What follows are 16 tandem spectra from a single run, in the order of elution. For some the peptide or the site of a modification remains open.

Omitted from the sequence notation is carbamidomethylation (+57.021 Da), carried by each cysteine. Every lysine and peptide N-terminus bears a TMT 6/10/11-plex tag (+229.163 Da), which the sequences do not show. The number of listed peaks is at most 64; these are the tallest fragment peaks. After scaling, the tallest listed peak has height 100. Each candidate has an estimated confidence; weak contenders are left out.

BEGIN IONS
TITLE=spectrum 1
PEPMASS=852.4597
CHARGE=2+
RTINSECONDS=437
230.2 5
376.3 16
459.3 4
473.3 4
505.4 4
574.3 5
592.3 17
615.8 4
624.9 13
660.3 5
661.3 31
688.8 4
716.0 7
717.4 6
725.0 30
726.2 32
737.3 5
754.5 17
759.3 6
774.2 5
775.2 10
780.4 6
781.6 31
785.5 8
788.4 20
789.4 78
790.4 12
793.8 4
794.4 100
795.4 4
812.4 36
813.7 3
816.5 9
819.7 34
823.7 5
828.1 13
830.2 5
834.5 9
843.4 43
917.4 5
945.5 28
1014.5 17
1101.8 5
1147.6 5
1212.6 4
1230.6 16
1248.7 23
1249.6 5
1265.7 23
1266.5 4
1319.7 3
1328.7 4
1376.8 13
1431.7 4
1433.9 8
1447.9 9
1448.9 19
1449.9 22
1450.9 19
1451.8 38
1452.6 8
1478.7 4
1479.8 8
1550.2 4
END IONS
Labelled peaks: y_1 +K 376.3; y_2 +E 505.4; y_3 +S 592.3; y_4 +S[Phospho] 759.3; b_3 +GAT 459.3; b_4 +K 816.5; b_5 +E 945.5; b_5 2+ 473.3; y_4-H3PO4 661.3; y_6-H3PO4 1147.6; y_7-H3PO4 1248.7; y_7-H3PO4 2+ 624.9; y_8-H3PO4 1319.7; y_8-H3PO4 2+ 660.3; b_6-H3PO4 1014.5; b_7-H3PO4 1101.8; b_8-H3PO4 1230.6; b_8-H3PO4 2+ 615.8; prec-H2O 2+ 843.4; y_7-H3PO4 13C 1249.6
Proposed sequence: GATKES[Phospho]SEK
Assignment confidence: 75%
Other contenders: GATKESS[Phospho]EK (25%)
Protein match: RNA-binding protein with serine-rich domain 1 (RNPS1, Q15287)
Protein positions: 47-55

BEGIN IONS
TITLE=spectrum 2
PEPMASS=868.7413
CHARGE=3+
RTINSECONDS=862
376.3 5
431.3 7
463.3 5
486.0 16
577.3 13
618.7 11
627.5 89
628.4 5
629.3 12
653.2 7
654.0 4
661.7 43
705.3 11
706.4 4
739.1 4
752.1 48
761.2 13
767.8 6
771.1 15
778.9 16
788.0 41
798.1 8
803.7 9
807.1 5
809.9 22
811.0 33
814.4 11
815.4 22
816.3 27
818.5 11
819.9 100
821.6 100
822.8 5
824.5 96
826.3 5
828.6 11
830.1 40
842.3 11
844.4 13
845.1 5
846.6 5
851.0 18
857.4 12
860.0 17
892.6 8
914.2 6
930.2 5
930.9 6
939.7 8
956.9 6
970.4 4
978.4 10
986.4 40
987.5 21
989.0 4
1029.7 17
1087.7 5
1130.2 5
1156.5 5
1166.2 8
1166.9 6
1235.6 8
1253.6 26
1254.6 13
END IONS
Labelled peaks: y_1 +K 376.3; y_2 +S 463.3; y_3 +N 577.3; y_4 +Q 705.3; y_6 +HQ 970.4; y_6 2+ 486.0; y_8 +GE 1156.5; y_9 +P 1253.6; y_12 2+ +PTS[Phospho] 809.9; y_17 2+ 1087.7; b_2 +SN 431.3; b_4 +PT 629.3; b_6 +PM 857.4; b_7 +E 986.4; y_5-H2O 815.4; y_9-H2O 1235.6; y_10-H3PO4 2+ 661.7; y_14-H2O 2+ 930.9; y_9 2+ or b_10-H3PO4 2+ 627.5; y_11 2+ or y_12-H3PO4 2+ 761.2; y_15-H3PO4 2+ or y_14 2+ 939.7; y_4 13C 706.4; b_7 13C 987.5; y_9 13C 1254.6
Proposed sequence: SNPTPMEPTS[Phospho]PGEHQQNSK
Assignment confidence: 95%
Other contenders: nothing close
Theoretical neutral mass: 2603.2093 Da
Backbone bonds with an ion: 11 of 18
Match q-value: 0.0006
Protein match: Protein FAM193A (FAM193A, P78312)
Protein positions: 1120-1138

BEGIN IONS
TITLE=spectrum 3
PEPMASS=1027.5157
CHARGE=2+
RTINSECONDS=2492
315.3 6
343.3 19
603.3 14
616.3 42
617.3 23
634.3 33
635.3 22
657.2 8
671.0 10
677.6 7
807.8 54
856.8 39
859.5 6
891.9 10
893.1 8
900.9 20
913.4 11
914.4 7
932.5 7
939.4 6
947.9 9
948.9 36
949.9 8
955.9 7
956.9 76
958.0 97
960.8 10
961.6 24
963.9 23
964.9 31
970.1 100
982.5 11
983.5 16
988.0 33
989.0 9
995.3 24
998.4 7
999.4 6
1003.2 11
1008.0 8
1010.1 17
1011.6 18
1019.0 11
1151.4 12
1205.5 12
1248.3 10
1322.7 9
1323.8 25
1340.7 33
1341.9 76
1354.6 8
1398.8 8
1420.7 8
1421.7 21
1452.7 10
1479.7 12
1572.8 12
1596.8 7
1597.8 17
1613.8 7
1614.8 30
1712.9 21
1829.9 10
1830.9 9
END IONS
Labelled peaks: y_12 1354.6; y_14 +YP 1614.8; y_14 2+ 807.8; b_1 +I 343.3; b_3 +PY 603.3; b_6 +PGR 913.4; b_10 1340.7; b_10 2+ 671.0; b_14 1712.9; y_6-H3PO4 616.3; y_8-H3PO4 859.5; y_8-H2O 939.4; y_14-H2O 1596.8; y_14-NH3 1597.8; y_15-H3PO4 1613.8; b_7-H2O 982.5; b_7-NH3 983.5; b_10-H2O 1322.7; b_10-NH3 1323.8; a_1 315.3; y_15 2+ or b_14 2+ 856.8; b_6 13C 914.4
Proposed sequence: IPYPGRSPQDLASTS[Phospho]R
Assignment confidence: 45%
Other contenders: IPYPGRSPQDLAS[Phospho]TSR (35%); IPYPGRSPQDLAST[Phospho]SR (20%)
Protein match: Chromobox protein homolog 8 (CBX8, Q9HC52)
Protein positions: 104-119

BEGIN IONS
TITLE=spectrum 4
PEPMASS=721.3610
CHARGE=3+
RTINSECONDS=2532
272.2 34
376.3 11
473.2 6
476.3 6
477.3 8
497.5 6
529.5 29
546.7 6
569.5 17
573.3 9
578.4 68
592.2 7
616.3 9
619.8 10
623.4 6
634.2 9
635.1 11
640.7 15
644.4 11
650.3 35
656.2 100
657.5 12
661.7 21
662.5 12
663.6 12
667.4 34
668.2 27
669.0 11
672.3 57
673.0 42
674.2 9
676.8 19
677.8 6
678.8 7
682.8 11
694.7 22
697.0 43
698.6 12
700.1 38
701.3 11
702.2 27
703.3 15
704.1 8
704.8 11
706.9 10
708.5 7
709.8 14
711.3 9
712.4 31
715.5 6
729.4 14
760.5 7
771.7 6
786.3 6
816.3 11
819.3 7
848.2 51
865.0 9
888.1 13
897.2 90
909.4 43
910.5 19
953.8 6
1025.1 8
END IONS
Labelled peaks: y_2 +PR 272.2; y_7 2+ 578.4; b_4 616.3; b_5 +L 729.4; y_8-H3PO4 2+ 619.8; y_9-H2O 2+ 708.5; b_5-H2O 711.3; b_12-H3PO4 2+ 897.2; prec-H2O 3+ 715.5
Proposed sequence: ISEGLPT[Phospho]PTKM[Oxidation]T[Phospho]PR
Assignment confidence: 90%
Other contenders: ISEGLPT[Phospho]PT[Phospho]KM[Oxidation]TPR (5%)
Theoretical neutral mass: 2161.0661 Da
Backbone bonds with an ion: 4 of 13
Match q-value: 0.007
Protein match: Retinoblastoma-associated protein (RB1, P06400)
Protein positions: 815-828

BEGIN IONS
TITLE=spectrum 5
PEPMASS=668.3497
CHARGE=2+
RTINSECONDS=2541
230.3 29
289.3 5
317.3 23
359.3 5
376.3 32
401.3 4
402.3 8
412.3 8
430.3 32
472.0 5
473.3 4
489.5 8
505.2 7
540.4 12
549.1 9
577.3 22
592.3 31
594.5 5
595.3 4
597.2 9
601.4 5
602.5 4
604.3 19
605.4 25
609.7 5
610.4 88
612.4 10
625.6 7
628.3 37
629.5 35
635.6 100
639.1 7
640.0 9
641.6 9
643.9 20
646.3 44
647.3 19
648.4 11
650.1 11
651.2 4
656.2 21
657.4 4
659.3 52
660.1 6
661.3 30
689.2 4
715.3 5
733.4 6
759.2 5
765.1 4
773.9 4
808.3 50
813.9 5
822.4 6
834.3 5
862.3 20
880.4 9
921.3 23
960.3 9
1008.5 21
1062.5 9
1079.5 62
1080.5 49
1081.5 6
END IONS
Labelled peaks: y_1 +K 376.3; y_3 +SE 592.3; b_1 +S 317.3; b_2 +I 430.3; b_3 +F 577.3; y_1-NH3 359.3; y_4-H3PO4 661.3; b_2-H2O 412.3; b_4-H3PO4 646.3; b_5-H3PO4 733.4; a_1 289.3; a_2 402.3; prec-H2O 2+ 659.3; b_4-H3PO4 13C 647.3
Proposed sequence: SIFS[Phospho]SEK
Assignment confidence: 90%
Other contenders: SIFSS[Phospho]EK (5%)
Theoretical neutral mass: 1334.6889 Da
Backbone bonds with an ion: 5 of 6
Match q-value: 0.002
Protein match: E3 SUMO-protein ligase RanBP2 (RANBP2, P49792)
Protein positions: 2523-2529

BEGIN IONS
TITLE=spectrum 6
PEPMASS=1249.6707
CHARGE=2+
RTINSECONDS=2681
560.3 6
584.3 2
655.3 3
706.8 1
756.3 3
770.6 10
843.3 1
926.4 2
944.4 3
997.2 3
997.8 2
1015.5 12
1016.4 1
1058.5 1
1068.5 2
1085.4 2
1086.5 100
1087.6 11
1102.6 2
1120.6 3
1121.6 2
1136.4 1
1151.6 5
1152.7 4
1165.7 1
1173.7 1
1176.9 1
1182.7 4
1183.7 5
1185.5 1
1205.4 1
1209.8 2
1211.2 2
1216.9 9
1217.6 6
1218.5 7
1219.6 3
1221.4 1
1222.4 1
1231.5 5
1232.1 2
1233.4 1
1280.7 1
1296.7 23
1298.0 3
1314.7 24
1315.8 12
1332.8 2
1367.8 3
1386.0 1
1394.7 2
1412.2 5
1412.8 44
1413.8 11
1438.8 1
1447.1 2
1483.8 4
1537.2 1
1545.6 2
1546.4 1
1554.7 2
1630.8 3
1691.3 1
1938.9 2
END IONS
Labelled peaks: y_3 +PSK 560.3; y_5 +PL 770.6; y_9 1218.5; y_11 +PP 1412.8; y_12 +A 1483.8; b_5 655.3; b_6 +T 756.3; b_8 +ST 944.4; b_9 +A 1015.5; b_10 +A 1086.5; b_11 +P 1183.7; b_18 1938.9; y_9-H3PO4 1120.6; y_10-H3PO4 1217.6; y_11-H3PO4 1314.7; b_10-H2O 1068.5; b_16-H3PO4 1630.8; b_9 13C 1016.4; b_10 13C 1087.6; y_9 13C 1219.6; y_11 13C 1413.8
Proposed sequence: SPAVATSTAAPPPPSS[Phospho]PLPSK
Assignment confidence: 85%
Other contenders: SPAVATSTAAPPPPS[Phospho]SPLPSK (15%)
Theoretical neutral mass: 2497.3235 Da
Backbone bonds with an ion: 9 of 20
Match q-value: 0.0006
Protein match: Ubiquitin-associated protein 2-like (UBAP2L, Q14157)
Protein positions: 439-459

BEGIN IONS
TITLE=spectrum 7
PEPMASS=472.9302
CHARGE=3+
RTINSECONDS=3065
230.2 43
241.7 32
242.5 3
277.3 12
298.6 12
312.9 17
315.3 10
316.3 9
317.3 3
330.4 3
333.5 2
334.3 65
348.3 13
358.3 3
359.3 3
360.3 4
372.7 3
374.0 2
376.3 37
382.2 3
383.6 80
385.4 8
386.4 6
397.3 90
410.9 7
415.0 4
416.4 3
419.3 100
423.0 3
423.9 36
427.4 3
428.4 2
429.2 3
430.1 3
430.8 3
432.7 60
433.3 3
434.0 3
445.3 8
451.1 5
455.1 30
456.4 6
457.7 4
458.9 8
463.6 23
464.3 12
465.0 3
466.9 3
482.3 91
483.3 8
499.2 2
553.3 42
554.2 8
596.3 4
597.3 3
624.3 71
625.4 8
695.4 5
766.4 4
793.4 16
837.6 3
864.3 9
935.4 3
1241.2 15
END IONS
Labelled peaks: y_3 +PLR 385.4; y_4 +P 482.3; y_4 2+ 241.7; y_5 +A 553.3; y_5 2+ 277.3; y_6 +A 624.3; y_6 2+ 312.9; y_8 2+ +PV 410.9; b_5 793.4; b_5 2+ 397.3; b_6 +A 864.3; b_6 2+ 432.7; b_7 +A 935.4; y_4-H2O 464.3; y_9-H3PO4 2+ 445.3; b_3-H3PO4 499.2; b_4-H3PO4 596.3; b_4-H3PO4 2+ 298.6; b_5-H3PO4 695.4; b_5-H3PO4 2+ 348.3; b_6-H3PO4 766.4; b_6-H3PO4 2+ 383.6; b_6-H2O 2+ 423.9; b_7-H3PO4 2+ 419.3; y_4 13C 483.3; y_5 13C 554.2; y_6 13C 625.4
Proposed sequence: SLS[Phospho]PVAAPPLR
Assignment confidence: 99%
Other contenders: nothing close
Theoretical neutral mass: 1415.7741 Da
Backbone bonds with an ion: 5 of 10
Protein match: Putative RNA-binding protein 15B (RBM15B, Q8NDT2)
Protein positions: 265-275

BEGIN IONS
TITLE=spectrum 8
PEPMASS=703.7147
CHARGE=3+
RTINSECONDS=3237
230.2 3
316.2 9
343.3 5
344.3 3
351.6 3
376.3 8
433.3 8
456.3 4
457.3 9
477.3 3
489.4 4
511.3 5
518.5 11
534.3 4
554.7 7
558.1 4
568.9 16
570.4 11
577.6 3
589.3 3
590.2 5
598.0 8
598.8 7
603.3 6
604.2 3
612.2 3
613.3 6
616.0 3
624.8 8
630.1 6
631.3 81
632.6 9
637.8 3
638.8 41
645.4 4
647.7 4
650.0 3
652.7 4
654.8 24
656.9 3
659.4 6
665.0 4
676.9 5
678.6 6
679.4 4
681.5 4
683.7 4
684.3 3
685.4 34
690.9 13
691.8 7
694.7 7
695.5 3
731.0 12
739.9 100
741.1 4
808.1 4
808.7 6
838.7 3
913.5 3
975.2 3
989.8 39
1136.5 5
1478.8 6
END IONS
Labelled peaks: y_1 +K 376.3; y_2 +G 433.3; y_3 +T 534.3; y_4 +P 631.3; y_4 2+ 316.2; b_4 645.4; b_8 1136.5; b_8 2+ 568.9; b_12 1478.8; b_12 2+ 739.9; y_4-H2O 613.3; y_5-NH3 685.4; b_10-H3PO4 2+ 598.8; b_10-H2O 2+ 638.8; b_11-H2O 2+ 695.5; b_12-H3PO4 2+ 690.9; b_12-H2O 2+ 731.0
Proposed sequence: TVQSNS[Phospho]PISALAPTGK
Assignment confidence: 95%
Other contenders: nothing close
Theoretical neutral mass: 2108.1284 Da
Backbone bonds with an ion: 6 of 15
Protein match: Vesicle-associated membrane protein-associated protein B/C (VAPB, O95292)
Protein positions: 201-216

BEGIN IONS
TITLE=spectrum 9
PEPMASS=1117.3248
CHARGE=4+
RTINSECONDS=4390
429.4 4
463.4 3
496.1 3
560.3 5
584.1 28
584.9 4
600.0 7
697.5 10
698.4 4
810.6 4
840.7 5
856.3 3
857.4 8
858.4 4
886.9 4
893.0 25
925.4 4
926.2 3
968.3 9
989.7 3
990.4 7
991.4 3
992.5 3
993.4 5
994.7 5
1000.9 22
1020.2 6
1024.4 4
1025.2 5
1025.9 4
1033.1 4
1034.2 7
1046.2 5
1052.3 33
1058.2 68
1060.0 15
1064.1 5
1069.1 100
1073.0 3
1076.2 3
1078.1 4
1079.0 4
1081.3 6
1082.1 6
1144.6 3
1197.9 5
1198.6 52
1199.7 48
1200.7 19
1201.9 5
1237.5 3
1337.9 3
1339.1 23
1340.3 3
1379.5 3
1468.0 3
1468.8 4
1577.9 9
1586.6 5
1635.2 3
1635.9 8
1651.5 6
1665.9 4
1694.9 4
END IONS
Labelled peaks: y_2 +SK 463.4; y_9 1198.6; y_9 2+ 600.0; y_12 +GPD 1468.0; y_19 2+ 1144.6; b_4 857.4; b_7 2+ +PPD 584.1; b_9 2+ +LN 697.5; b_11 2+ +PE 810.6; b_23 3+ 1000.9; b_25 3+ or y_17 2+ 1052.3; b_4 13C 858.4; y_9 13C 1199.7
Proposed sequence: QAAKPPDLNPETEESIPSRSS[Phospho]PEGPDPPVLTEVSK
Assignment confidence: 55%
Other contenders: QAAKPPDLNPETEESIPSRS[Phospho]SPEGPDPPVLTEVSK (15%); QAAKPPDLNPETEESIPS[Phospho]RSSPEGPDPPVLTEVSK (10%); QAAKPPDLNPETEES[Phospho]IPSRSSPEGPDPPVLTEVSK (10%)
Protein match: Histone-lysine N-methyltransferase 2A (KMT2A, Q03164)
Protein positions: 1665-1699

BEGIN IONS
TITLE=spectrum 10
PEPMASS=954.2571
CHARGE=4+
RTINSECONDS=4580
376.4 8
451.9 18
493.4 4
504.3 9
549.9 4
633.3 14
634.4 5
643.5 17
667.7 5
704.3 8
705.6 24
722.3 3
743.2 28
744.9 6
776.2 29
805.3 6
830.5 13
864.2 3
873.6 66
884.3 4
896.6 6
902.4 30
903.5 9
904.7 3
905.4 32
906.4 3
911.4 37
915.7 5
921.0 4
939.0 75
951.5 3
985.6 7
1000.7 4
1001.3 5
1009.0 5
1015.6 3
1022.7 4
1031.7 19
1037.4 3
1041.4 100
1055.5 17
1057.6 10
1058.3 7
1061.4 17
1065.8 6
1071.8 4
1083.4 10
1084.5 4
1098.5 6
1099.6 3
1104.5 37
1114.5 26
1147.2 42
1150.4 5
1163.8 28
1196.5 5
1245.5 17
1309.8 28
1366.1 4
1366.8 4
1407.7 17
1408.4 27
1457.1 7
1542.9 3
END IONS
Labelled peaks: y_2 +QK 504.3; y_3 +E 633.3; y_4 +A 704.3; y_5 +T 805.3; y_6 +P 902.4; y_6 2+ 451.9; y_7 +T[Phospho] 1083.4; y_8 +L 1196.5; y_10 2+ +YE 744.9; b_3 +KKP 1041.4; b_5 2+ +ED 643.5; b_11 2+ 951.5; b_13 2+ +VL 1057.6; b_13 3+ 705.6; b_14 3+ +I 743.2; b_15 2+ +V 1163.8; b_15 3+ 776.2; b_16 2+ +Y 1245.5; b_16 3+ 830.5; b_17 2+ +E 1309.8; b_17 3+ 873.6; b_18 2+ +L 1366.1; b_18 3+ 911.4; b_22 3+ 1061.4; b_23 3+ +E 1104.5; b_24 3+ +Q 1147.2; y_6-H2O 884.3; y_7-H3PO4 985.6; y_7-H3PO4 2+ 493.4; y_8-H3PO4 1098.5; y_8-H3PO4 2+ 549.9; b_19-H3PO4 2+ 1407.7; b_19-H3PO4 3+ 939.0; b_14 2+ or b_24-H3PO4 3+ 1114.5; y_3 13C 634.4; y_6 13C 903.5; y_7 13C 1084.5; y_8-H3PO4 13C 1099.6
Proposed sequence: KKPEDSPSDDDVLIVYELT[Phospho]PTAEQK
Assignment confidence: 99%
Other contenders: nothing close
Theoretical neutral mass: 3813.0148 Da
Backbone bonds with an ion: 15 of 24
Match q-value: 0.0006
Protein match: E3 SUMO-protein ligase RanBP2 (RANBP2, P49792)
Protein positions: 2621-2645

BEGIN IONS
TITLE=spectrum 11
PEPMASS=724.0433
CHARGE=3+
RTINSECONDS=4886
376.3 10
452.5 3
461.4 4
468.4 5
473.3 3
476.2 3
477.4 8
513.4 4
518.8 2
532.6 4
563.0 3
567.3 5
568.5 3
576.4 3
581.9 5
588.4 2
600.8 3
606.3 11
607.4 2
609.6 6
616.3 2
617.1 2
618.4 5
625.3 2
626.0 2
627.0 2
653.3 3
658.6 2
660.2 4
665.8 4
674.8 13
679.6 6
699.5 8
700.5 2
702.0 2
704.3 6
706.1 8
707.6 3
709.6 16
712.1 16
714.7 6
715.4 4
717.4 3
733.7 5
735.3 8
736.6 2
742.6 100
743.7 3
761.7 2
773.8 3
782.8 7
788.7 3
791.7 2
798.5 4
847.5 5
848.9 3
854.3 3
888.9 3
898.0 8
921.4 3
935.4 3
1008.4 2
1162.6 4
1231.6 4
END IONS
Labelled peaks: y_1 +K 376.3; y_2 +T 477.4; y_3 +E 606.3; y_5 +WE 921.4; b_3 +GLL 513.4; b_9 1162.6; y_3-H2O 588.4; b_10-H3PO4 2+ 576.4; b_11-H2O 2+ 709.6; y_3 13C 607.4
Proposed sequence: GLLSQGS[Phospho]PLSWEETK
Assignment confidence: 70%
Other contenders: GLLS[Phospho]QGSPLSWEETK (25%)
Protein match: Glutamate--cysteine ligase catalytic subunit (GCLC, P48506)
Protein positions: 2-16

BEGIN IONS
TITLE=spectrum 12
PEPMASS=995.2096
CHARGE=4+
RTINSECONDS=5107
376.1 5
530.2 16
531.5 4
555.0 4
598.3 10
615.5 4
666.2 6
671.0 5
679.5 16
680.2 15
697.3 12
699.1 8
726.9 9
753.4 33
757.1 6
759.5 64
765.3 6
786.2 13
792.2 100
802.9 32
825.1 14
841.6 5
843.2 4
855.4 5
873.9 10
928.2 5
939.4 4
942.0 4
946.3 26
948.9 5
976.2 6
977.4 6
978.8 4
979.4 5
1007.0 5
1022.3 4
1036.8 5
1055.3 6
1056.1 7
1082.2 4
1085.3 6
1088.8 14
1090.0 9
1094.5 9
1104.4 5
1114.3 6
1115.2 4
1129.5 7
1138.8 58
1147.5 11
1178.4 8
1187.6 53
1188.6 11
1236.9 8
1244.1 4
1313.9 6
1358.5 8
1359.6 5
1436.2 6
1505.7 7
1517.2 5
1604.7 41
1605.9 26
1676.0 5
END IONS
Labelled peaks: y_1 +K 376.1; y_3 +PG 530.2; y_4 +S[Phospho] 697.3; y_10 2+ 855.4; y_16 2+ 1187.6; y_16 3+ 792.2; y_17 3+ +V 825.1; b_4 598.3; b_11 1358.5; b_12 +F 1505.7; b_12 2+ 753.4; b_13 +V 1604.7; b_13 2+ 802.9; y_4-NH3 680.2; y_13-H3PO4 2+ 948.9; y_14-H3PO4 2+ 1007.0; y_16-H2O 2+ 1178.4; b_26-H3PO4 2+ 1676.0; y_15 3+ or y_16-H3PO4 3+ 759.5; y_15 2+ or y_16-H3PO4 2+ 1138.8; b_11 13C 1359.6; b_13 13C 1605.9
Proposed sequence: ASPITNDGEDEFVPS[Phospho]DGLDKDEYTFS[Phospho]PGK
Assignment confidence: 95%
Other contenders: nothing close
Theoretical neutral mass: 3976.8153 Da
Backbone bonds with an ion: 8 of 28
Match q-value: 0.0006
Protein match: DNA topoisomerase 2-beta (TOP2B, Q02880)
Protein positions: 1399-1427

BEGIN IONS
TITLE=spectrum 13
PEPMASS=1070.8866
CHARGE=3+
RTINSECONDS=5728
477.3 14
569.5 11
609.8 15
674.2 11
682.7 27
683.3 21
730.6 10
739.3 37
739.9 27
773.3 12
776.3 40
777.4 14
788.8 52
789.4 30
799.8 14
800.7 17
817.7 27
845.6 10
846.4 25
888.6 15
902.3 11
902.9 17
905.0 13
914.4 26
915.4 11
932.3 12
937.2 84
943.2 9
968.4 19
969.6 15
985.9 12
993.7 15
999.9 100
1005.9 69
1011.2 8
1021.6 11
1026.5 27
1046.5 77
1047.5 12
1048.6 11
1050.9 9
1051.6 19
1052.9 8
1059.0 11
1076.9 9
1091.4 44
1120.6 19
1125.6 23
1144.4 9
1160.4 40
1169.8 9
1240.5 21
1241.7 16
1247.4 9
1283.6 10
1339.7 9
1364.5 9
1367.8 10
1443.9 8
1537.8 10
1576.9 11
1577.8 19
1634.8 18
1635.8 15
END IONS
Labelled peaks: y_2 +TK 477.3; y_5 +PSD 776.3; y_6 +S[Phospho] 943.2; y_9 +PLS 1240.5; y_12 +GLS[Phospho] 1577.8; y_13 +G 1634.8; b_8 2+ 569.5; b_11 2+ +VQL 739.3; b_12 +V 1576.9; b_12 2+ 788.8; b_14 2+ +GG 846.4; b_15 2+ +L 902.9; b_18 2+ +S[Phospho]PL 1091.4; b_23 2+ 1367.8; y_7-H3PO4 932.3; b_8-NH3 1120.6; b_16-H3PO4 2+ 937.2; b_13 2+ or y_13 2+ 817.7; b_17-H3PO4 2+ or b_16 2+ 985.9; b_19-H2O 2+ or y_8-H2O 1125.6; y_5 13C 777.4; y_9 13C 1241.7; y_13 13C 1635.8
Proposed sequence: ELLVSQHTVQLVGGLS[Phospho]PLSS[Phospho]PSDTK
Assignment confidence: 90%
Other contenders: ELLVSQHTVQLVGGLS[Phospho]PLS[Phospho]SPSDTK (10%)
Theoretical neutral mass: 3209.6392 Da
Backbone bonds with an ion: 11 of 24
Protein match: Apoptotic chromatin condensation inducer in the nucleus (ACIN1, Q9UKV3)
Protein positions: 463-487

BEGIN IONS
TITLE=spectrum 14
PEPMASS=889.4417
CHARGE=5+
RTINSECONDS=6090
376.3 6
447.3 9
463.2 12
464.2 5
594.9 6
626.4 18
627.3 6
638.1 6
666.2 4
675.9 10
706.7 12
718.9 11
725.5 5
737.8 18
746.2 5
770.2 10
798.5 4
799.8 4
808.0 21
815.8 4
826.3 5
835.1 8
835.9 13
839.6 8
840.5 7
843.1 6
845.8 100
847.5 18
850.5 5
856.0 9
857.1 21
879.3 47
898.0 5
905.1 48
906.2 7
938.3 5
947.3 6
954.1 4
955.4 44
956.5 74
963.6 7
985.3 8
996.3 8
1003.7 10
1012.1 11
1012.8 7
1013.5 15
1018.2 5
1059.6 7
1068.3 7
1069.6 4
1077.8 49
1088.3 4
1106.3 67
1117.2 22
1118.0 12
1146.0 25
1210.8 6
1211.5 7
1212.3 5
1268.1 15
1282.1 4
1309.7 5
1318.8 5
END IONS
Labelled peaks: y_1 +K 376.3; y_2 +S 463.2; y_3 +Y 626.4; y_6 2+ +PGL 447.3; y_15 2+ 905.1; y_16 2+ +T 955.4; y_17 2+ +I 1012.1; y_19 2+ +PL 1117.2; b_12 2+ 956.5; b_13 2+ +L 1013.5; b_14 2+ +E 1077.8; b_15 2+ +G 1106.3; b_18 2+ +PLI 1268.1; y_15-H3PO4 2+ 856.0; y_23-H3PO4 2+ 1282.1; b_3-NH3 798.5; b_11-H3PO4 2+ 843.1; y_2 13C 464.2; y_3 13C 627.3
Proposed sequence: KLDDQS[Phospho]EDEALELEGPLITPGSGSIYSS[Phospho]PGLYSK
Assignment confidence: 75%
Other contenders: KLDDQS[Phospho]EDEALELEGPLITPGSGSIYS[Phospho]SPGLYSK (10%)
Protein match: Fermitin family homolog 2 (FERMT2, Q96AC1)
Protein positions: 154-187

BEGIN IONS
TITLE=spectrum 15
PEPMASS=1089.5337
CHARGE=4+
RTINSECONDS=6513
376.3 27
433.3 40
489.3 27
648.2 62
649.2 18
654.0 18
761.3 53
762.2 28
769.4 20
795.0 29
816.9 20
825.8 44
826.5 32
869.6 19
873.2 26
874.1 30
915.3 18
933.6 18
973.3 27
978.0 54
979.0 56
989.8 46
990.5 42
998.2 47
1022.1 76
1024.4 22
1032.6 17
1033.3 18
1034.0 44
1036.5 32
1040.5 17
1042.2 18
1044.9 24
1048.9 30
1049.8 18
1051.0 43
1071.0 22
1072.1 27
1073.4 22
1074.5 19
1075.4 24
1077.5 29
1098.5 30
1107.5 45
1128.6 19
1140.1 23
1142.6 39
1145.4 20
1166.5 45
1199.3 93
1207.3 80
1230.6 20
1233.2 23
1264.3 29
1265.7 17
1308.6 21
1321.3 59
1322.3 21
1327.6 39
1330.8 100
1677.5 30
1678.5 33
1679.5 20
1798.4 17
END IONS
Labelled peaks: y_1 +K 376.3; y_2 +G 433.3; y_4 +SQ 648.2; y_5 +L 761.3; y_16 2+ 1036.5; y_17 2+ +A 1072.1; y_18 2+ +F 1145.4; b_4 2+ 489.3; b_7 2+ +LSE 654.0; b_10 2+ +GSS 769.4; b_11 2+ +I 825.8; b_12 2+ +S 869.6; b_13 2+ +Q 933.6; b_14 2+ +L 989.8; b_15 2+ +S 1034.0; b_16 2+ +F 1107.5; b_17 2+ +A 1142.6; b_18 2+ +E 1207.3; b_20 2+ +DI 1321.3; b_26 2+ 1677.5; y_19-H3PO4 2+ 1140.1; y_4 13C 649.2; y_5 13C 762.2
Proposed sequence: KFQDLSEGSSISQLSFAEDIS[Phospho]ADEDDQILSQGK
Assignment confidence: 95%
Other contenders: nothing close
Theoretical neutral mass: 4354.1350 Da
Backbone bonds with an ion: 17 of 32
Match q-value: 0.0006
Protein match: Ribosomal RNA processing protein 1 homolog B (RRP1B, Q14684)
Protein positions: 330-362

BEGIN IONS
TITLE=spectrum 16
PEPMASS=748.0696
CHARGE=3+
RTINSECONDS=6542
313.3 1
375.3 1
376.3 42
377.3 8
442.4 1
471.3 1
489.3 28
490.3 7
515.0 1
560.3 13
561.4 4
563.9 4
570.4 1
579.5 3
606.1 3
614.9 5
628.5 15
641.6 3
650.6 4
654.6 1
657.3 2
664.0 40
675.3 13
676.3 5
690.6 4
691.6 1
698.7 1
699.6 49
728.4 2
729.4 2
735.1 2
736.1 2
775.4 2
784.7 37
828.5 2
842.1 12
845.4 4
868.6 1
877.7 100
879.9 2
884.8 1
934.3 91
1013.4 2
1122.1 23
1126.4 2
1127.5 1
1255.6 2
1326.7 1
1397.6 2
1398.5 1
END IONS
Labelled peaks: y_1 +K 376.3; y_2 +L 489.3; y_3 +A 560.3; y_4 +D 675.3; y_6 +VA 845.4; b_7 1013.4; b_8 2+ +L 563.9; b_9 +E 1255.6; b_9 2+ 628.5; b_10 2+ +A 664.0; b_11 +A 1397.6; b_11 2+ 699.6; b_13 2+ +VA 784.7; b_14 2+ +D 842.1; b_15 2+ +A 877.7; b_16 2+ +L 934.3; y_5-H2O 728.4; b_9-H3PO4 2+ 579.5; b_10-H3PO4 2+ 614.9; b_11-H3PO4 2+ 650.6; y_1 13C 377.3; y_2 13C 490.3; y_3 13C 561.4; y_4 13C 676.3; b_11 13C 1398.5
Proposed sequence: VLSTS[Phospho]TDLEAAVADALK
Assignment confidence: 35%
Other contenders: VLS[Phospho]TSTDLEAAVADALK (35%); VLST[Phospho]STDLEAAVADALK (20%); VLSTST[Phospho]DLEAAVADALK (10%)
Protein match: CLIP-associating protein 1 (CLASP1, Q7Z460)
Protein positions: 793-809

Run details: The sample under study is from Homo sapiens. Nuclear/cytosolic fractionation; LysC/trypsin digestion, TMT labelling and pooling, Fe-NTA phosphopeptide enrichment, high-pH reversed-phase fractionation (6 fractions); nanoLC on Accucore150 C18, Orbitrap Fusion Lumos, SPS-MS3 TMT. Recorded for this sample: strain: HEK293T; material: cells; extract: phosphopeptide enrichment (Fe-NTA); fraction: 6. Protein digestion was performed with trypsin. Precursors were fragmented using CID; instrument: Orbitrap Fusion Lumos. Fragment tolerance: 0.5 m/z.